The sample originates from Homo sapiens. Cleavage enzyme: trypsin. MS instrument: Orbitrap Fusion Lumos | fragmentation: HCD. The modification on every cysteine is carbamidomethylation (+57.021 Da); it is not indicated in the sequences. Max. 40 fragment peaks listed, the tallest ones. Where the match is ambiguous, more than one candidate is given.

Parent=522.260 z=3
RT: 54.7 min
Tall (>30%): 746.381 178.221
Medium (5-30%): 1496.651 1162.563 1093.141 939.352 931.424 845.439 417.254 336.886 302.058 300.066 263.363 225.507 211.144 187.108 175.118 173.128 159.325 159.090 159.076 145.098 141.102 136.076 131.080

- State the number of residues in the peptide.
  The peptide has 13 residues.

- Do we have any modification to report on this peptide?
  Yes, list a diglycine remnant of ubiquitin on K12.

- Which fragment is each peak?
  a2 131.080 | b2 159.076 | y1 175.118 | y2 417.254 | y5 746.381 | y6 845.439 | y9 1162.563

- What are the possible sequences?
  {"GTIMDTTVDVDK[+114.0429]R": "almost certain, 99%"}

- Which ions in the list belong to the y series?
  y1, y2, y5, y6 and y9.

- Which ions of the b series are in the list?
  b2.

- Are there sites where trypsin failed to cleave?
  There are none.

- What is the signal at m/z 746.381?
  At m/z 746.381 the ion is y5, which denotes the last 5 residues (DVDKR), charge 1+.